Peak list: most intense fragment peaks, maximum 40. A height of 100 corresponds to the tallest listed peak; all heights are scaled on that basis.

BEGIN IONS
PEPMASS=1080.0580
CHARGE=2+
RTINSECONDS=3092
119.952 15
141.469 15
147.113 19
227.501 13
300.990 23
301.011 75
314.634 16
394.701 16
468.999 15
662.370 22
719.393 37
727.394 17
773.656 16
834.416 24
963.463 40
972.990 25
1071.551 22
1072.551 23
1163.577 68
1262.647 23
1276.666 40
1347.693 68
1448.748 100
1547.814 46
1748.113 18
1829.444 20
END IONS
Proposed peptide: ITGPNEVTALK[Lactyl]EDGSTEVVK
Assignment confidence: fairly high, 90%
Also possible: none found
Modified residues: lactylation on K11; Calculated monoisotopic mass: 2158.1005 Da; Precursor mass error: +0.4 ppm; Explained intensity: 63%; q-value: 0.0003; Protein: Dihydrolipoyl dehydrogenase (LOC113213499, A0A9C6WWR8); Position in protein: 155-174; Stretches of unproven order: I1-T2, G3-E6, S15-V19
Explained peaks: y1 = 147.113 | y6 = 662.370 | y7 = 719.393 | y8 = 834.416 | y9 = 963.463 | y18^2 = 972.990 | precursor-NH3^2 = 1071.551 | y10 = 1163.577 | y11 = 1276.666 | y12 = 1347.693 | y13 = 1448.748 | y14 = 1547.814

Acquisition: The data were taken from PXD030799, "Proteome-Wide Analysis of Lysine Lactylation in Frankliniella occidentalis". organism=Frankliniella sp. BIOUG14947-G11. Conditions of this sample: material: whole insect; extract: anti-lactyllysine immunoaffinity enrichment. The digesting enzyme was trypsin. The mass spectrometer used was Q Exactive HF, with HCD as the fragmentation method.